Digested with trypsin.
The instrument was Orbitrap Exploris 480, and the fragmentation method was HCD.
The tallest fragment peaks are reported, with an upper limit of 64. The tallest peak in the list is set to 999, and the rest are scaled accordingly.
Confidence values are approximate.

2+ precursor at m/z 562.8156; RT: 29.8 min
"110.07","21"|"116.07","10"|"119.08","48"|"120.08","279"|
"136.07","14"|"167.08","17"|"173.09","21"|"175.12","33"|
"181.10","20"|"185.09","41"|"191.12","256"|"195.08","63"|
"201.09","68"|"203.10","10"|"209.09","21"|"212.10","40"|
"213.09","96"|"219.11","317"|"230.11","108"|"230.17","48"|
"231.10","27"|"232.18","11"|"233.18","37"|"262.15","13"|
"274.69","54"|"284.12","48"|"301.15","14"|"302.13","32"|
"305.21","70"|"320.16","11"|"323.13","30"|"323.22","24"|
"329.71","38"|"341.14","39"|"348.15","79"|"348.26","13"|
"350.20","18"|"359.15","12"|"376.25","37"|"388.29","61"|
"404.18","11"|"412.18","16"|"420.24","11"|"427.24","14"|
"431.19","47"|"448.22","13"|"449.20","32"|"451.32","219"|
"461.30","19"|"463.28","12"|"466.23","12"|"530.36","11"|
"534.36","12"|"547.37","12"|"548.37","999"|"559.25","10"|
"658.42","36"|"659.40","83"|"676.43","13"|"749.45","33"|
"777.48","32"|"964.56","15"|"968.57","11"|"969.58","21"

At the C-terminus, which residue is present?
Lysine, symbol K.

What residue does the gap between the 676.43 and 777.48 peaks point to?
The gap amounts to 101.05; the matching residue is threonine (T) at residue mass 101.05.

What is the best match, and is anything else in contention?
FAETQPK(+304.21) (almost certain)

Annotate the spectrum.
y1: 451.32
y2: 548.37
y3: 676.43
y4: 777.48
b2: 219.11
b3: 348.15
b4: 449.20
y2-H2O: 530.36
y3-H2O: 658.42
y3-NH3: 659.40
b4-H2O: 431.19
b5-H2O: 559.25
a2: 191.12
a3: 320.16
internal AE-CO: 173.09
internal AE: 201.09
internal ET-CO: 203.10
internal TQ-H2O: 212.10
internal ET-H2O: 213.09
internal TQ: 230.11
internal ET: 231.10
internal AET-H2O: 284.12
internal AET: 302.13
internal ETQ-H2O: 341.14
internal ETQ: 359.15
Imm-F: 120.08
tag ion: 305.21

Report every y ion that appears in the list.
y1, y2, y3 and y4.

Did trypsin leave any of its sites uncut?
Missed sites: 0.

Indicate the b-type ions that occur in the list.
b2, b3 and b4.